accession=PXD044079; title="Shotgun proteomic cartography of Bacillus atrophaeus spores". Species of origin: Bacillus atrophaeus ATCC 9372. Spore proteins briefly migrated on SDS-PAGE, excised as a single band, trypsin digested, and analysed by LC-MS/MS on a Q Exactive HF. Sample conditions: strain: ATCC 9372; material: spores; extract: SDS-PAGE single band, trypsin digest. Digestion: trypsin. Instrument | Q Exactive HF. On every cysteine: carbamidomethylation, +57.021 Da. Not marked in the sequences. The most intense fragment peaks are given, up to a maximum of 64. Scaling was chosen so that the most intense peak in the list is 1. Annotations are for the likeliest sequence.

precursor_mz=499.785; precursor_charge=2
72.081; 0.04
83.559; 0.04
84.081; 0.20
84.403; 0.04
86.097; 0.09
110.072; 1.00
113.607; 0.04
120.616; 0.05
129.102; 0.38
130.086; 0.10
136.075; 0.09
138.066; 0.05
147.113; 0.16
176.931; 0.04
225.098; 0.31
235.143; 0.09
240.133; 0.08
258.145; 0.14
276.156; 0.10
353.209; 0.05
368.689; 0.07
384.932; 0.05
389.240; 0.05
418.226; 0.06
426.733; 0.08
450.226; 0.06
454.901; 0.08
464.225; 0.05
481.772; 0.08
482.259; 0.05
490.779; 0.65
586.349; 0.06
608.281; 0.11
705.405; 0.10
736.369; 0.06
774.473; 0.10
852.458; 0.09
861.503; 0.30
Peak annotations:
| m/z | ion |
|---|---|
| 84.08 | immonium K-NH3 |
| 86.10 | immonium L/I |
| 110.07 | immonium H |
| 129.10 | y1-H2O |
| 130.09 | y1-NH3 |
| 147.11 | y1 |
| 225.10 | b2 |
| 258.15 | y2-H2O |
| 276.16 | y2 |
| 353.21 | b7-H2O^2 |
| 389.24 | y3 |
| 426.73 | b8^2 |
| 464.23 | b5-H2O |
| 490.78 | precursor-H2O^2 |
| 705.41 | b7-H2O |
| 774.47 | y7 |
| 852.46 | b8 |
| 861.50 | y8 |
First choice: HSGSIKLEK
P(correct): 0.99
Modifications: none
Calculated mass: 997.5556 Da
Explained intensity: 76%
Measured neutral mass: 997.555 Da
Residues the ladder does not order: G3-K6